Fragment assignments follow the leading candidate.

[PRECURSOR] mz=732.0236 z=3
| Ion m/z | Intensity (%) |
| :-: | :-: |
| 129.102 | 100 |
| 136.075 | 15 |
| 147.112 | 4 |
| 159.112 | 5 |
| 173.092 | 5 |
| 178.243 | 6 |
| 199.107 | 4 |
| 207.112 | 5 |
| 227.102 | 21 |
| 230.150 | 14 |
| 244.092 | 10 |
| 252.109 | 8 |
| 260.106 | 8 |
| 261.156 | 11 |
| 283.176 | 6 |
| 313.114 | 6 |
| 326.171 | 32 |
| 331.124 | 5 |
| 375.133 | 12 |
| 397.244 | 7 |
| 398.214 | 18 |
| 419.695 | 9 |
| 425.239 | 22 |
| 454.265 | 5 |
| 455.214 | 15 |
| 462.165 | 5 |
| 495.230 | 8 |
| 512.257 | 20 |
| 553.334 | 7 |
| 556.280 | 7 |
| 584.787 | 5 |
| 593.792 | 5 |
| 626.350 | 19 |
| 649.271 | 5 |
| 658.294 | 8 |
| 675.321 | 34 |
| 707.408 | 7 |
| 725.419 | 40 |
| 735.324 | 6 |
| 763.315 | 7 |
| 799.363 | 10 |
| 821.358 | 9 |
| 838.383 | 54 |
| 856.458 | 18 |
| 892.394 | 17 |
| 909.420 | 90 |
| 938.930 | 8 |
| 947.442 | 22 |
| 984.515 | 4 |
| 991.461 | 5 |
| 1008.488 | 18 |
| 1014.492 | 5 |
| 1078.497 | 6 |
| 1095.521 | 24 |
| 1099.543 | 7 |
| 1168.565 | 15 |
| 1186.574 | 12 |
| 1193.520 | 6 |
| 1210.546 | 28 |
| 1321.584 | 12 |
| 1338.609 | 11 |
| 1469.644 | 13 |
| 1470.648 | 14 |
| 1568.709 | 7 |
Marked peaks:
mz,ion
129.102,y(1)-H2O
136.075,Imm-Y
147.112,y(1)
173.092,b(2)
199.107,PE-CO internal
227.102,PE internal
230.150,TK internal
244.092,QD internal
252.109,NH internal
260.106,MQ internal
261.156,y(2)
283.176,b(3)-H2O
313.114,QDS-H2O internal
326.171,PEV internal
331.124,QDS internal
375.133,MQD internal
398.214,y(3)
419.695,y(6)++
425.239,PEVV internal
454.265,KPEV internal
455.214,y(7)++
462.165,MQDS internal
495.230,y(4)-NH3
512.257,y(4)
556.280,PEVVM internal
584.787,b(11)-H2O++
593.792,b(11)++
626.350,b(6)
658.294,y(5)-NH3
675.321,y(5)
707.408,b(7)-H2O
725.419,b(7)
735.324,y(12)++
821.358,y(6)-NH3
838.383,y(6)
856.458,b(8)
892.394,y(7)-NH3
909.420,y(7)
938.930,y(16)-NH3++
947.442,y(16)++
984.515,b(9)
991.461,y(8)-NH3
1008.488,y(8)
1078.497,y(9)-NH3
1095.521,y(9)
1099.543,b(10)
1168.565,b(11)-H2O
1186.574,b(11)
1193.520,y(10)-NH3
1210.546,y(10)
1321.584,y(11)-NH3
1338.609,y(11)
1469.644,y(12)
1470.648,y(12) iso1
1568.709,y(13)
Candidate: ATKPEVVMQDSVAYYNHNK 0.99
Mods: none
Molecular formula: C96H148N26O31S
Theoretical neutral mass: 2193.0525 Da
Mass error: -1.6 ppm
Intensity explained: 94%
Bond coverage: 15 of 18
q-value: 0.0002

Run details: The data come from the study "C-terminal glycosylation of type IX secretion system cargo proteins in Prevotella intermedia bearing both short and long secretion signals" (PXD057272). The sample was taken from Prevotella intermedia ATCC 25611 = DSM 20706. Experimental condition: strain: ATCC 25611; medium: brain-heart infusion and tryptic soy broth with hemin, vitamin K and cysteine; time: 24 h growth. Proteins were digested with trypsin. Instrument: Orbitrap Fusion Lumos; fragmentation: HCD.